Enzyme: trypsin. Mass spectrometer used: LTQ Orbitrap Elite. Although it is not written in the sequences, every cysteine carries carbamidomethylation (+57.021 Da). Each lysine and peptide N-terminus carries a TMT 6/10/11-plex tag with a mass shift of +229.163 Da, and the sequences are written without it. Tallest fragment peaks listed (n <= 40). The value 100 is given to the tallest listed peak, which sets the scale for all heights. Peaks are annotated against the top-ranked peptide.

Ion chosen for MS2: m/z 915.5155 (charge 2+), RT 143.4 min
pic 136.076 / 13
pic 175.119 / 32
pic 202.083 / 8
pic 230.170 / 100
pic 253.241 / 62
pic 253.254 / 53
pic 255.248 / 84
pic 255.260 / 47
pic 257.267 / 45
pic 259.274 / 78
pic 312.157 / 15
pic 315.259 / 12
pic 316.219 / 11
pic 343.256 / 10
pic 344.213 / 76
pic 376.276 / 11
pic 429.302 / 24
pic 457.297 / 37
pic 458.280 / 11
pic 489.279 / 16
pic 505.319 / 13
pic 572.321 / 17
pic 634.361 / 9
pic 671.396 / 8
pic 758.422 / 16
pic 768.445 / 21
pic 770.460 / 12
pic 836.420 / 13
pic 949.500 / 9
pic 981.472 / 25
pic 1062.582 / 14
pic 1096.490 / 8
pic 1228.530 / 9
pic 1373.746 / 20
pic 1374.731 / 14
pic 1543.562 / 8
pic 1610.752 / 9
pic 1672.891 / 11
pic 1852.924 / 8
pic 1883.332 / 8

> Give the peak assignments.
* 376.276 = y1+
* 505.319 = y2+
* 634.361 = y3+
* 836.420 = y5+
* 949.500 = y6+
* 1062.582 = y7+
* 1373.746 = y10+
* 344.213 = b1+
* 457.297 = b2+
* 768.445 = b5+
* 316.219 = a1+
* 429.302 = a2+
* 312.157 = PVD internal
* 230.170 = cleaved tag

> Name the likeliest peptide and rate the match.
NLPVDLLSDEEK 99%

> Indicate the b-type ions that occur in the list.
b1, b2 and b5.

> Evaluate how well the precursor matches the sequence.
A theoretical m/z of 915.5167 puts the error at -1.3 ppm.

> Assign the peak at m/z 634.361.
m/z 634.361 = y3+; the last 3 residues (EEK), charge 1+.